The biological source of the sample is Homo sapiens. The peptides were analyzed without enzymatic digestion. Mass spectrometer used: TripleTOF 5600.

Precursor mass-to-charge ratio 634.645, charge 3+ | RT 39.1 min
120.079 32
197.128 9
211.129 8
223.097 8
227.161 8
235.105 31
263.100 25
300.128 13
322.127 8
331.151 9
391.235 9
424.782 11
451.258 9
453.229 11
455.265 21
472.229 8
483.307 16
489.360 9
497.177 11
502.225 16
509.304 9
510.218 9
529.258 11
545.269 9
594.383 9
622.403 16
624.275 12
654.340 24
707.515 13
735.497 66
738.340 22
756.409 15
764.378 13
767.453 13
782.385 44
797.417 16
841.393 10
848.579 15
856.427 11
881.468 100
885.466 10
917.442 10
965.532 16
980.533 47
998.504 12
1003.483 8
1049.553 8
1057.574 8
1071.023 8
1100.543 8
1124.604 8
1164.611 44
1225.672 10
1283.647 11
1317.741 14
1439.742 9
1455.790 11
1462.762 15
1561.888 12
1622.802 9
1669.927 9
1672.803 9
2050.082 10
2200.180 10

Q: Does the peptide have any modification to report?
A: Yes, this peptide has oxidation on M5.

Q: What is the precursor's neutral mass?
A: 1900.913 Da = 3 × (m/z − 1.00728).

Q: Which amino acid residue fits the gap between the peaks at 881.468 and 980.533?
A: The distance between the peaks is 99.065, which fits the residue mass of valine (V), 99.068.

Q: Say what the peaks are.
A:
mz,ion
654.34,y6
782.39,y7
881.47,y8
980.53,y9
1164.61,y11
263.10,b2
624.28,b5
738.34,b6
1622.80,b14
1049.55,y10-H2O
1462.76,y14-CH4SO
885.47,y16-NH3^2
1003.48,b9-H2O
235.11,a2
483.31,internal VVQR
120.08,F immonium

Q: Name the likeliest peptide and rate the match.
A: DFITM[Oxidation]NPSVVQRAFGGF (confidence 99%)

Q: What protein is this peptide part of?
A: CMP-N-acetylneuraminate-poly-alpha-2,8-sialyltransferase (ST8SIA4, Q92187), residues 186 to 202.

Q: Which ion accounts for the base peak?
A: m/z: 881.468 | Ion: y8 | Description: the last 8 residues (VQRAFGGF), charge 1+

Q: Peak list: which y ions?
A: y6, y7, y8, y9 and y11.

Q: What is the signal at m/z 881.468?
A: m/z 881.468 is y8: the last 8 residues (VQRAFGGF), charge 1+.